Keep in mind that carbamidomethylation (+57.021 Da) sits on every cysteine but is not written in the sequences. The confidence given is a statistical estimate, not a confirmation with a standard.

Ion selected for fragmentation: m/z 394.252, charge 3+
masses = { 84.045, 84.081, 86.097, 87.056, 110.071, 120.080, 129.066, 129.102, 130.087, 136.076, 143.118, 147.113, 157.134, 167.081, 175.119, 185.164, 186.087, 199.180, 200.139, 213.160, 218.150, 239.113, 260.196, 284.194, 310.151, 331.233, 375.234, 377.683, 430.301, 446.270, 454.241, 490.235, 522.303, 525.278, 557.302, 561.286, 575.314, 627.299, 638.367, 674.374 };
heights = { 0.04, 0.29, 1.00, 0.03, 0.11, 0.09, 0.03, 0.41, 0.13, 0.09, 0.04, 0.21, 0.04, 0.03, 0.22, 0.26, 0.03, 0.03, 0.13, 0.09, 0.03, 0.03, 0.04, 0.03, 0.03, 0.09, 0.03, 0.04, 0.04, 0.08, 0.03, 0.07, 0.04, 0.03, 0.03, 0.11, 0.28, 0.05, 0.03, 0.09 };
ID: SKTHAILVALK
Chance of being right: 0.99
Lower-ranked matches: n/a
Elemental formula: C54H97N15O14 | Calculated mass: 1179.7339 Da | Share of listed intensity explained: 54% | Backbone bonds with an ion: 7 of 10 | Taxon: Dreissena polymorpha
Assignments: 84.081 -> immonium K-NH3, 86.097 -> immonium L/I, 110.071 -> immonium H, 129.102 -> y1-H2O+, 130.087 -> y1-NH3+, 147.113 -> y1+, 260.196 -> y2+, 310.151 -> int(THA), 331.233 -> y3+, 430.301 -> y4+, 454.241 -> b4+, 525.278 -> b5+, 638.367 -> b6+

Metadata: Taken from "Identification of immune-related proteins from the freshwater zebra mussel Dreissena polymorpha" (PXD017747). The biological material was derived from Dreissena polymorpha. The digestion used trypsin. The experiment used Q Exactive HF as its mass spectrometer.